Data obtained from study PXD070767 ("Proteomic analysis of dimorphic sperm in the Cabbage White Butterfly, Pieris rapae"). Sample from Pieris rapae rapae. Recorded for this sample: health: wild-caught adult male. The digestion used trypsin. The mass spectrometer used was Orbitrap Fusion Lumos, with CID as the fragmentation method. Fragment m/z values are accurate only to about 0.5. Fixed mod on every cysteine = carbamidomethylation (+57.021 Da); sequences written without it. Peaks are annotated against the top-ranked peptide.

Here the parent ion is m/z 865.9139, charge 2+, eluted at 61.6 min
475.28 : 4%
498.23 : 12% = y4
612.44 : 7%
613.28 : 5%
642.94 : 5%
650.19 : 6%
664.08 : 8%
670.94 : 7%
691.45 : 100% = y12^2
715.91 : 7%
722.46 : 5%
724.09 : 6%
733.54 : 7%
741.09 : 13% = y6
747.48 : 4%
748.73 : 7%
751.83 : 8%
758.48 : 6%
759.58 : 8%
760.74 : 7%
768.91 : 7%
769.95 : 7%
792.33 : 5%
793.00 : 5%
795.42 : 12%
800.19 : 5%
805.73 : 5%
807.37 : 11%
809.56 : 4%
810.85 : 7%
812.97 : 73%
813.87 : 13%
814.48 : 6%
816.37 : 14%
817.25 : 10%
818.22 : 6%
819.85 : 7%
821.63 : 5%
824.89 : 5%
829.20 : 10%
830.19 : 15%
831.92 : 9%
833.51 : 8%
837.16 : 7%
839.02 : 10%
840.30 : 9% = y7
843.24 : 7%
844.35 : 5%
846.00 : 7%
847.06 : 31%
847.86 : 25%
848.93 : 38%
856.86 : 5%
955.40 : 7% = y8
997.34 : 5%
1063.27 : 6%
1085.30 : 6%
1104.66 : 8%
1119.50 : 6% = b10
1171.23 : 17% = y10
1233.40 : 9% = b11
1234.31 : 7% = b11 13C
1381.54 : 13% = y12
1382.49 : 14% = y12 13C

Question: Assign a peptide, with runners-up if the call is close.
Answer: SYVPISEDVENPEPR
Confidence in the match: secure, 99%

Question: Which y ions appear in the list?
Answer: y4, y6, y7, y8, y10 and y12.